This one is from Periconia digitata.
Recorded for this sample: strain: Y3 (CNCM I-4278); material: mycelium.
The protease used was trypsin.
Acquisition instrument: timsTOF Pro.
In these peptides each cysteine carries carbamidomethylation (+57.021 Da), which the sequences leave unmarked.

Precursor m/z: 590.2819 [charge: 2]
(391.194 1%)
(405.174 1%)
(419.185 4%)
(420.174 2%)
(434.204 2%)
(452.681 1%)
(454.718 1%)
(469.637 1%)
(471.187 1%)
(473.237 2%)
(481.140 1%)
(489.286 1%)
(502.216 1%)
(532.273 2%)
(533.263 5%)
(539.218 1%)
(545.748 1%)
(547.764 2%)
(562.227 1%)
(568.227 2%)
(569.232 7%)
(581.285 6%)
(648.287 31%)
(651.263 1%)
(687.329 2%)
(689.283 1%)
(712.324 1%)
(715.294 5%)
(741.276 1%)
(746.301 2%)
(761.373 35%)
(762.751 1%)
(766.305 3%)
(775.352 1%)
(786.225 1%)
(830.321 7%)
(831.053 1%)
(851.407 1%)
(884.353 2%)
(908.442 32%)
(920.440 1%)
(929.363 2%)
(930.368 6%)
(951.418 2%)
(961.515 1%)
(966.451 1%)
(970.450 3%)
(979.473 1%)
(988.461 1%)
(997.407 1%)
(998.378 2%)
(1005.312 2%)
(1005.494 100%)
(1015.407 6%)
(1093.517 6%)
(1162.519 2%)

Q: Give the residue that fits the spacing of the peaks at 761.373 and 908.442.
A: They sit 147.069 apart, and that matches phenylalanine (F) (residue mass 147.068).

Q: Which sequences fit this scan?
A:
- SSPFIDETQR, very strong, 99%

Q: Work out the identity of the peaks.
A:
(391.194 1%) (a4)
(405.174 1%) (n/a)
(419.185 4%) (b4)
(420.174 2%) (n/a)
(434.204 2%) (n/a)
(452.681 1%) (n/a)
(454.718 1%) (y7 2+)
(469.637 1%) (n/a)
(471.187 1%) (n/a)
(473.237 2%) (int(PFID))
(481.140 1%) (n/a)
(489.286 1%) (n/a)
(502.216 1%) (n/a)
(532.273 2%) (b5)
(533.263 5%) (y4)
(539.218 1%) (n/a)
(545.748 1%) (n/a)
(547.764 2%) (n/a)
(562.227 1%) (n/a)
(568.227 2%) (n/a)
(569.232 7%) (n/a)
(581.285 6%) (n/a)
(648.287 31%) (y5)
(651.263 1%) (n/a)
(687.329 2%) (n/a)
(689.283 1%) (n/a)
(712.324 1%) (n/a)
(715.294 5%) (n/a)
(741.276 1%) (n/a)
(746.301 2%) (n/a)
(761.373 35%) (y6)
(762.751 1%) (n/a)
(766.305 3%) (n/a)
(775.352 1%) (n/a)
(786.225 1%) (n/a)
(830.321 7%) (n/a)
(831.053 1%) (n/a)
(851.407 1%) (n/a)
(884.353 2%) (n/a)
(908.442 32%) (y7)
(920.440 1%) (n/a)
(929.363 2%) (n/a)
(930.368 6%) (n/a)
(951.418 2%) (n/a)
(961.515 1%) (n/a)
(966.451 1%) (n/a)
(970.450 3%) (n/a)
(979.473 1%) (n/a)
(988.461 1%) (y8-NH3)
(997.407 1%) (n/a)
(998.378 2%) (n/a)
(1005.312 2%) (n/a)
(1005.494 100%) (y8)
(1015.407 6%) (n/a)
(1093.517 6%) (n/a)
(1162.519 2%) (n/a)

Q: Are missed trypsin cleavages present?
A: No, none.

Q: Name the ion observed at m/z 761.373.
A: That's y6 at m/z 761.373, in other words the last 6 residues (IDETQR), charge 1+.

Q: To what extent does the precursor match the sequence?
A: The deviation from the calculated m/z of 590.2857 is -6.4 ppm.